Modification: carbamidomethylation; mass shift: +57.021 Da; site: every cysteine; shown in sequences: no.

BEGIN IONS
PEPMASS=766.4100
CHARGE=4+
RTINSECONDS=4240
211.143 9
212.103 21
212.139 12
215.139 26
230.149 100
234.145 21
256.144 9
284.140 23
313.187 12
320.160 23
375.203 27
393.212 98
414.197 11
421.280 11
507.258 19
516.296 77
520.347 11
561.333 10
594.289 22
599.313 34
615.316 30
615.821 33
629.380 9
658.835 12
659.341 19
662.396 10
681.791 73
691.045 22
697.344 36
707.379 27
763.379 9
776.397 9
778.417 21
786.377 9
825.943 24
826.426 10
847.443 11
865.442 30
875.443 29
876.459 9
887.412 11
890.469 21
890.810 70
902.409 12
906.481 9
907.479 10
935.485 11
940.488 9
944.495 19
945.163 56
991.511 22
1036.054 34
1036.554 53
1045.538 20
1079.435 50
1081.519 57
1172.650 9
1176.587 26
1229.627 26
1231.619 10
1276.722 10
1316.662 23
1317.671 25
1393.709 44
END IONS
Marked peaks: 234.145 is y2 +SK | 507.258 is y4 +CL | 594.289 is y5 +S | 707.379 is y6 +L | 778.417 is y7 +A | 865.442 is y8 +S | 1081.519 is y10 +SE | 1393.709 is y13 +PSK | 697.344 is y13²⁺ | 776.397 is y15²⁺ +SA | 1036.054 is y20²⁺ | 691.045 is y20³⁺ | 890.469 is y26³⁺ | 230.149 is b2 +TK | 393.212 is b3 +Y | 991.511 is b9 | 847.443 is y8-H2O | 212.139 is b2-H2O | 375.203 is b3-H2O | 313.187 is PSK internal | 414.197 is PTQS internal | 421.280 is PPLL internal | 520.347 is PPLLV internal | 599.313 is PTQSGK internal | 890.810 is y26³⁺ iso1 | 1036.554 is y20²⁺ iso1
Putative peptide: TKYPTQSGKPPLLVSAPSKSESALSCLSK via the M+1 peak (high)
Modified residues: only the fixed ones
Molecular formula: C134H225N35O44S
Monoisotopic mass: 3060.6165 Da
Share of listed intensity explained: 51%
Protein: ATP-dependent RNA helicase DDX24 (DDX24, Q9GZR7)
Residues: 807-835
Taxon: Homo sapiens

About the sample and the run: The sample originates from Homo sapiens. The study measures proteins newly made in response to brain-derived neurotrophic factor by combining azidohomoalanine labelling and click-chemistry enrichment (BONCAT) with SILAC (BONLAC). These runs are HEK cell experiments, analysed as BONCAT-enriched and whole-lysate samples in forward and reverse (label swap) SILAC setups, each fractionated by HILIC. The sample: material: cultured cells; fraction: HILIC fraction 14. Protease: trypsin. Fragmentation = HCD.